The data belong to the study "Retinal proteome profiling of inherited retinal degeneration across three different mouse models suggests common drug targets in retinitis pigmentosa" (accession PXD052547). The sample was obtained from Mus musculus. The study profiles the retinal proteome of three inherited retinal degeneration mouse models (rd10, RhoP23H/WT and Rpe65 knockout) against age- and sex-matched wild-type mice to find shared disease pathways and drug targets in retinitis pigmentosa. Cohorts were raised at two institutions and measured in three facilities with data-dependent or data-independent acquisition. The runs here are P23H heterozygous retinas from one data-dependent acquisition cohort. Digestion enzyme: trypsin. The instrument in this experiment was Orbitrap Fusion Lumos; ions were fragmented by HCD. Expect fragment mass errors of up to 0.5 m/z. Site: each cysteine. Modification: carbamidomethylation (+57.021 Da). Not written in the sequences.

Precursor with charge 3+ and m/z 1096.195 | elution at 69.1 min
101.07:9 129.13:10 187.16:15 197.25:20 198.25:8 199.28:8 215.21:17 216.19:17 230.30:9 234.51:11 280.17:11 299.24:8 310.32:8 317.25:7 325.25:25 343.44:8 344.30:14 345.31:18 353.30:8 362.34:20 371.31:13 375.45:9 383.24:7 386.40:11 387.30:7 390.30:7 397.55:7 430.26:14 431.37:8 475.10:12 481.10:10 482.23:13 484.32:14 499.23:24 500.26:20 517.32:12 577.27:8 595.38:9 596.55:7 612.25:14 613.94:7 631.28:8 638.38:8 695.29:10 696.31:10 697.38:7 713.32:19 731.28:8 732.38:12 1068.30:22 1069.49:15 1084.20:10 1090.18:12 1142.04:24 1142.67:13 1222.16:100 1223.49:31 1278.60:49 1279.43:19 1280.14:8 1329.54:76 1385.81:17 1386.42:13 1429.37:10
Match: ITQSSLTICFPEYTGAN[Deamidated]KYDEAASYIQSK (confidence 0.75)
Measured neutral mass: 3285.563 Da
Peak annotations: 129.13 y1-H2O+, 187.16 a2+, 197.25 b2-H2O+, 215.21 b2+, 216.19 y2-H2O+, 325.25 b3-H2O+, 343.44 b3+, 344.30 y3-H2O+, 345.31 y3-NH3+, 362.34 y3+, 430.26 b4+, 475.10 y4+, 499.23 b5-H2O+ or y9++, 517.32 b5+, 612.25 b6-H2O+, 638.38 y5+, 731.28 b7+, 1142.04 y20++, 1222.16 y21++, 1278.60 y22++, 1329.54 y23++, 1385.81 y24++ or y12-NH3+, 1429.37 y25++